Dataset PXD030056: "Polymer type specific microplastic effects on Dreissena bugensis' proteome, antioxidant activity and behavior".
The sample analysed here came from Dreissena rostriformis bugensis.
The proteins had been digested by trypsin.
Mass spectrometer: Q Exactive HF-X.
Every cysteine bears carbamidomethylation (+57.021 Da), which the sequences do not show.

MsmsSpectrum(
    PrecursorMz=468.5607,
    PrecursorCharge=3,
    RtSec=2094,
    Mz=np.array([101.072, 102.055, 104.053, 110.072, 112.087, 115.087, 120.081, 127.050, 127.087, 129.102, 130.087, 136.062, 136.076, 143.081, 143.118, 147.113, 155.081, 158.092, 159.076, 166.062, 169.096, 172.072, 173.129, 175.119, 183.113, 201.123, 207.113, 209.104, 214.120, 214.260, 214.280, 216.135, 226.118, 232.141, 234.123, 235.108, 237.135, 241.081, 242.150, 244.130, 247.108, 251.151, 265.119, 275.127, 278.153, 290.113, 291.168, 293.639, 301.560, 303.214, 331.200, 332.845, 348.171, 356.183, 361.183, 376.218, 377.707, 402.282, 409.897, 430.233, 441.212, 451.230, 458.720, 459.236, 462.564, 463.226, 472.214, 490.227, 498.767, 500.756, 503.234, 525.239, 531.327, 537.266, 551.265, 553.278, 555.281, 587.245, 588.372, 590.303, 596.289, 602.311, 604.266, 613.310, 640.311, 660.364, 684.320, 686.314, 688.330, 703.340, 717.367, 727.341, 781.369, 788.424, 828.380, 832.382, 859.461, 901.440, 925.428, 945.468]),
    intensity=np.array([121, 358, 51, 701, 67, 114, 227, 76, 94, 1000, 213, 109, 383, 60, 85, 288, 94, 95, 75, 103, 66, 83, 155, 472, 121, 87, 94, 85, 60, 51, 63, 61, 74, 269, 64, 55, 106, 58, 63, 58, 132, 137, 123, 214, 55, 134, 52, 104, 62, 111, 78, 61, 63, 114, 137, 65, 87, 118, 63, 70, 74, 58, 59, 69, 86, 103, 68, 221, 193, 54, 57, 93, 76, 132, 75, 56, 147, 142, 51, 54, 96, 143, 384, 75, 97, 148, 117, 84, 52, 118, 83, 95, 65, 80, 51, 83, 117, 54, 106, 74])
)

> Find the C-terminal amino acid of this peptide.
That is arginine (R).

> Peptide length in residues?
12 residues.

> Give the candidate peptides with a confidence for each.
QSDKLEVNEEGR - probable

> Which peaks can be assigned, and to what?
175.119 [y(1)]; 232.141 [y(2)]; 361.183 [y(3)]; 490.227 [y(4)]; 604.266 [y(5)]; 703.340 [y(6)]; 832.382 [y(7)]; 945.468 [y(8)]; 158.092 [y(1)-NH3]; 472.214 [y(4)-H2O]; 587.245 [y(5)-NH3]; 686.314 [y(6)-NH3]; 441.212 [b(4)-H2O]; 555.281 [b(5)-NH3]; 684.320 [b(6)-NH3]; 101.072 [a(1)]; 462.564 [p-H2O^3]; 102.055 [Imm-E]; 112.087 [Imm-R-NH3]